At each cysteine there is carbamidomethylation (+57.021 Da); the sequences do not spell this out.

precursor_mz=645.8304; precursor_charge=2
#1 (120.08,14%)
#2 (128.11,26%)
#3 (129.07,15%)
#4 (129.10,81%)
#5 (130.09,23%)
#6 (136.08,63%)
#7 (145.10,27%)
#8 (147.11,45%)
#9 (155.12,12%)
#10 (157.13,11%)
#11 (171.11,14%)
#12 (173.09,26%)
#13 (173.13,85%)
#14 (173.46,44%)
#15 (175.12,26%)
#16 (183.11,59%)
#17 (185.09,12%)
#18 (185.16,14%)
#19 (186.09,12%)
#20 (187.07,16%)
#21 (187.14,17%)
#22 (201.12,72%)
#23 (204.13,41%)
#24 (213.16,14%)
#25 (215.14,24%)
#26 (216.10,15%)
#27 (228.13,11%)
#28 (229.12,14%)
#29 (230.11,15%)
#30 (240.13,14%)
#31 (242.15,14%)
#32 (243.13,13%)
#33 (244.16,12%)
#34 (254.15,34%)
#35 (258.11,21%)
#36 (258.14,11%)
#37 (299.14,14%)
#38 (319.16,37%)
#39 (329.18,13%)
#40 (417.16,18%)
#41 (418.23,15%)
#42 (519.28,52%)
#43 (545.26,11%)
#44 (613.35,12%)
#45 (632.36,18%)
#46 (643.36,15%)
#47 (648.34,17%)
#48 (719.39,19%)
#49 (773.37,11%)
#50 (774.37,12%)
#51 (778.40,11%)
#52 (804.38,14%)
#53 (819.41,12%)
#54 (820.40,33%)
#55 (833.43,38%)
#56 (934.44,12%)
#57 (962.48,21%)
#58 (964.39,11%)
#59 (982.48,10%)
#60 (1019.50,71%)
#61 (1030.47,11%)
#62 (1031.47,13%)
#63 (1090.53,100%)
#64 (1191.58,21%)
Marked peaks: {"y11+": 1090.53, "a2+": 173.13, "y1-H2O+": 129.10, "b2+": 201.12, "y10+": 1019.50, "b2-H2O+": 183.11, "y5+": 519.28, "y1+": 147.11, "y2+": 204.13, "y8+": 833.43, "y3+": 319.16, "b3-H2O+": 254.15, "int(TA-CO)": 145.10, "int(TA)": 173.09, "int(IT)": 215.14, "y1-NH3+": 130.09, "y12+": 1191.58, "y9+": 962.48, "int(AGE)": 258.11, "y7+": 719.39, "y6+": 632.36, "int(IT-CO)": 187.14, "int(GE)": 187.07, "int(AG)": 129.07, "y4+": 418.23, "int(TAG)": 230.11, "b4+": 329.18, "a3+": 244.16}
Leading candidate: VTAGENSITVDGK
Reliability: 0.99
Explained intensity: 63%; Bonds covered: 12 of 12; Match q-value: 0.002; Observed mass: 1289.646 Da; Peptide ends: one end was not made by the enzyme

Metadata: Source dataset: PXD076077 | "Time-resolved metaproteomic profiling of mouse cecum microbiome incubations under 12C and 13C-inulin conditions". Enzyme used for proteolysis: trypsin. Fragmentation: HCD; instrument: Orbitrap Fusion.